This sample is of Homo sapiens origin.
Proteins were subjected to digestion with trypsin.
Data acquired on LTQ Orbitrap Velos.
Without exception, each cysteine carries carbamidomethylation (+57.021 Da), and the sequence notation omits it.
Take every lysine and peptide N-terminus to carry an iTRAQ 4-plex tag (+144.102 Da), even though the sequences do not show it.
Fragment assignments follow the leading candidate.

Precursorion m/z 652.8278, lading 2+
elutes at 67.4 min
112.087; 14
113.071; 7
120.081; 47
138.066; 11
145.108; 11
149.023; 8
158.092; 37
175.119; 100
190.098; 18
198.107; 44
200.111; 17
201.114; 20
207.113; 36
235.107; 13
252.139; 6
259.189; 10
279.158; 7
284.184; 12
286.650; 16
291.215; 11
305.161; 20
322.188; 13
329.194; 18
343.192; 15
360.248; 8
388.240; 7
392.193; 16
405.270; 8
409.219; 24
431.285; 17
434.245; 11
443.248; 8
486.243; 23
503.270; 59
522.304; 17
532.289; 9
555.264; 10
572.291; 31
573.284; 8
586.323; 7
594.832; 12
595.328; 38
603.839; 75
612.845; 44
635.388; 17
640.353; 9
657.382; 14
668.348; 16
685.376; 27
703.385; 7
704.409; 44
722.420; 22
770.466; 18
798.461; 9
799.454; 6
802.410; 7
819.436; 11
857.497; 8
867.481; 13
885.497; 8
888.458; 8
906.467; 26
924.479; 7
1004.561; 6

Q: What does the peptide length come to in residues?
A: The peptide is 9 residues long.

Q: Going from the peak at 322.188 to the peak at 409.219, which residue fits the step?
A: Delta = 87.031; match: serine (S) (residue mass 87.032).

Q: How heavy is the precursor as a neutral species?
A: Neutral mass: 1303.641 Da; formula: (m/z − 1.00728) × 2.

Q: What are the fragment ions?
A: 175.119 is y1, 322.188 is y2, 409.219 is y3, 522.304 is y4, 635.388 is y5, 388.240 is b2, 503.270 is b3, 158.092 is y1-NH3, 305.161 is y2-NH3, 704.409 is y6-H3PO4, 819.436 is y7-H3PO4, 906.467 is y8-H3PO4, 486.243 is b3-NH3, 572.291 is b4-H3PO4, 286.650 is b4-H3PO4²⁺, 685.376 is b5-H3PO4, 343.192 is b5-H3PO4²⁺, 798.461 is b6-H3PO4, 885.497 is b7-H3PO4, 443.248 is b7-H3PO4²⁺, 360.248 is a2, 603.839 is prec-H3PO4²⁺, 207.113 is SF-CO internal, 235.107 is SF internal, 112.087 is Imm-R-NH3, 120.081 is Imm-F, 145.108 is cleaved tag, 799.454 is b6-H3PO4 iso1

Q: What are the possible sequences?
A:
#1 RSDS(ph)LLSFR (99%)